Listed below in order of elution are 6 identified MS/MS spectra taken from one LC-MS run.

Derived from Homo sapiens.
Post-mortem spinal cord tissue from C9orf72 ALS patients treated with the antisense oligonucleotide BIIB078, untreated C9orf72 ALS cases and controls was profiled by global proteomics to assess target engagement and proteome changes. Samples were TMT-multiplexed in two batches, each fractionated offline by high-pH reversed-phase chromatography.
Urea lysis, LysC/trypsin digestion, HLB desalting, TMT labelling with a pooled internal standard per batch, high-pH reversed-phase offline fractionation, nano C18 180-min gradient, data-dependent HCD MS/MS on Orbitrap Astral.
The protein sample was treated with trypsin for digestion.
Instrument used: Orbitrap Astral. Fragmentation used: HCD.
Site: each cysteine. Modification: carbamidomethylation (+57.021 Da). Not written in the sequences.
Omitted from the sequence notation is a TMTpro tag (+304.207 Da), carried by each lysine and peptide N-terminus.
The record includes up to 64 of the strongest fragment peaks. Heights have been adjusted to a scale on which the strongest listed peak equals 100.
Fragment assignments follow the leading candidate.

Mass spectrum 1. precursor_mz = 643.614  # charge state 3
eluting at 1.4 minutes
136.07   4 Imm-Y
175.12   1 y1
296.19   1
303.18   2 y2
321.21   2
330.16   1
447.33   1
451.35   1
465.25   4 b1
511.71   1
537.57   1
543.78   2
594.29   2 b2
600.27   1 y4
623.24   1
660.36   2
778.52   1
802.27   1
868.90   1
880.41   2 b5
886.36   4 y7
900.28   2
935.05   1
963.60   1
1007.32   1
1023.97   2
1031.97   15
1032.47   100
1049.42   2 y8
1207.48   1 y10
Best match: CEQGTYGNDCHQR
Confidence: 90%
Lower-ranked matches: nothing close
Chemical formula: C70[13C]7H118N24[15N]2O28S2
Calculated mass: 1927.8226 Da
Share of listed intensity explained: 14%
Order not fixed by the main ion series: G4-T5, G7-D9, C10-H11

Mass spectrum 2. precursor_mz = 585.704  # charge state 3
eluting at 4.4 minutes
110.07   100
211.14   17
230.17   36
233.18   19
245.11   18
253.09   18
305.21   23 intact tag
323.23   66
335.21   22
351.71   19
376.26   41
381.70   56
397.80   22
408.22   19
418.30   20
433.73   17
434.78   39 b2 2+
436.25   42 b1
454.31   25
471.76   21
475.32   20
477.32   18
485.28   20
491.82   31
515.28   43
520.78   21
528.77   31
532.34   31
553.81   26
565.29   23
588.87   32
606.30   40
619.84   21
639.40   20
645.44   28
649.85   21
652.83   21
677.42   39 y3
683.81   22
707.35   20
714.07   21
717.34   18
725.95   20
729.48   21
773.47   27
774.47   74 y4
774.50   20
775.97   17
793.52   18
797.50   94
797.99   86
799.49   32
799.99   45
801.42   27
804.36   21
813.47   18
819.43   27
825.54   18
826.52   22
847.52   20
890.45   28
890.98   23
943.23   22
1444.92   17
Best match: MKIPPEK
Confidence: 90%
Lower-ranked matches: nothing close
Chemical formula: C62[13C]21H142N12[15N]6O19S
Calculated mass: 1754.0946 Da
Share of listed intensity explained: 11%
Order not fixed by the main ion series: P5-K7

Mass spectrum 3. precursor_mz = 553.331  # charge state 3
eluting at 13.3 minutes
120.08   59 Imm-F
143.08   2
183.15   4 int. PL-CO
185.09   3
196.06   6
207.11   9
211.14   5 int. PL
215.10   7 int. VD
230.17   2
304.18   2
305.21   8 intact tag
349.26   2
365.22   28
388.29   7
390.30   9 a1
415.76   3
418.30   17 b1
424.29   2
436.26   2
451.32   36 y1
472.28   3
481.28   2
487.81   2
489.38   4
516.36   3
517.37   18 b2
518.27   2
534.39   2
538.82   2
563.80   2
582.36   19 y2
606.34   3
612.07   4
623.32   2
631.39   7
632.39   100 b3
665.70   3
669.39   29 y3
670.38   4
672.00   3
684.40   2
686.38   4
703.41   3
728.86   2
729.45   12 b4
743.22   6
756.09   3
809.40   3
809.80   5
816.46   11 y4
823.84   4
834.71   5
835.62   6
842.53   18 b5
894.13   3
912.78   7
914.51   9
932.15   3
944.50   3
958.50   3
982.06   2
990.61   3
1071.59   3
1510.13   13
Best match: LVDPLFSMK
Confidence: 99%
Lower-ranked matches: nothing close
Chemical formula: C65[13C]14H130N12[15N]4O19S
Calculated mass: 1656.9770 Da
Share of listed intensity explained: 63%
Order not fixed by the main ion series: none

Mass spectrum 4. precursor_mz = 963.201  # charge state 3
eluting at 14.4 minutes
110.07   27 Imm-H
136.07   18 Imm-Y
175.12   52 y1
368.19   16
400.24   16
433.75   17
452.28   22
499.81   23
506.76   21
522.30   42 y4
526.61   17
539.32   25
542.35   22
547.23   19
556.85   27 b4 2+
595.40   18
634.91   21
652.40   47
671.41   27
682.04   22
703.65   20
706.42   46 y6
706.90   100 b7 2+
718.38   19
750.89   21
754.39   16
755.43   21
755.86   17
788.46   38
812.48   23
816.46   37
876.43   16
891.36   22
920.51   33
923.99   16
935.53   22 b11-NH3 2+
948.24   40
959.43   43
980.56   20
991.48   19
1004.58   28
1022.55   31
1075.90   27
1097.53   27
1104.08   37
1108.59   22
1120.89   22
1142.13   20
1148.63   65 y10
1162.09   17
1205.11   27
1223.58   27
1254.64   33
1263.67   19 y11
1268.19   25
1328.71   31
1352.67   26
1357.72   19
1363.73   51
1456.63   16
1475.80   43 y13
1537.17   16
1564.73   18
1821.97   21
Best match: KFDLGQDVIDFTGHALALYR
Confidence: 90%
Lower-ranked matches: nothing close
Chemical formula: C121[13C]14H209N29[15N]4O36
Calculated mass: 2886.5889 Da
Share of listed intensity explained: 26%
Order not fixed by the main ion series: K1-L4, G5-D7, V8-I9, F11-H14, A15-L16, A17-Y19

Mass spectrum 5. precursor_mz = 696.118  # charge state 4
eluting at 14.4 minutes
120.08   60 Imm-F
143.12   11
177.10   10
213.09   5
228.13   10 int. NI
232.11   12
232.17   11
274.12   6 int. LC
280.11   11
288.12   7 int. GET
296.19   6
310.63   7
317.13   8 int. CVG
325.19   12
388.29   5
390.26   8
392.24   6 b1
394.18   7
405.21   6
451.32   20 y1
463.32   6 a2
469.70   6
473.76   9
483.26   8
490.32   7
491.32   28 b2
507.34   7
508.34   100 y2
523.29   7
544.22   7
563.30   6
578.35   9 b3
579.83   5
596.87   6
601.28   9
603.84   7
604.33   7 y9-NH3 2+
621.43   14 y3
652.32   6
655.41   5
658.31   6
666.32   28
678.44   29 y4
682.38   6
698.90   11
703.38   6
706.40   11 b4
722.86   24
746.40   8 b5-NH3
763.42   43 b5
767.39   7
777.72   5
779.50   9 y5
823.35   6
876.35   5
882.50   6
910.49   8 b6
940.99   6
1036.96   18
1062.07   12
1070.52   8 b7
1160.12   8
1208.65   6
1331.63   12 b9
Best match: SVSQGFCFNILCVGETGLGK
Confidence: 99%
Lower-ranked matches: nothing close
Chemical formula: C110[13C]14H199N27[15N]4O36S2
Calculated mass: 2780.4487 Da
Share of listed intensity explained: 53%
Order not fixed by the main ion series: F8-N9, I10-E15

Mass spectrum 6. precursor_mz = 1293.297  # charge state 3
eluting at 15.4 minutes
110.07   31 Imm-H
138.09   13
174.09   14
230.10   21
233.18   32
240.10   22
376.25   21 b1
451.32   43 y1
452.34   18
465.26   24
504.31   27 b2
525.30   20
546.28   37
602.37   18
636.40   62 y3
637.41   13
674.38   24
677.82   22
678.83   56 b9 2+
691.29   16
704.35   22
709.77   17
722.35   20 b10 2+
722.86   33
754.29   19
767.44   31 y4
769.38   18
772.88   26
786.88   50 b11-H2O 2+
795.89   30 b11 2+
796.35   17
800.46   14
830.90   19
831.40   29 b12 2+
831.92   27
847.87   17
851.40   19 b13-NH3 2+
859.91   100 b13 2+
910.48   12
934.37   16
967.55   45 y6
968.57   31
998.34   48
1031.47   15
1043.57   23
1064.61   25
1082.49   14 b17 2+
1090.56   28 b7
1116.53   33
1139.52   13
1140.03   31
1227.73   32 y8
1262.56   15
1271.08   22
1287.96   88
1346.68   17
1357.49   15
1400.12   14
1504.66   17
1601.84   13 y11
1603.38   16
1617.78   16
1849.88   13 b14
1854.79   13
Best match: AQVCQQAEHSFAGMPCGIMDQFISLMGQK
Confidence: 99%
Lower-ranked matches: nothing close
Chemical formula: C154[13C]14H267N41[15N]4O49S5
Calculated mass: 3876.8739 Da
Share of listed intensity explained: 40%
Order not fixed by the main ion series: V3-A7, E8-H9, P15-G17, M19-Q21, F22-I23, S24-L25, G27-Q28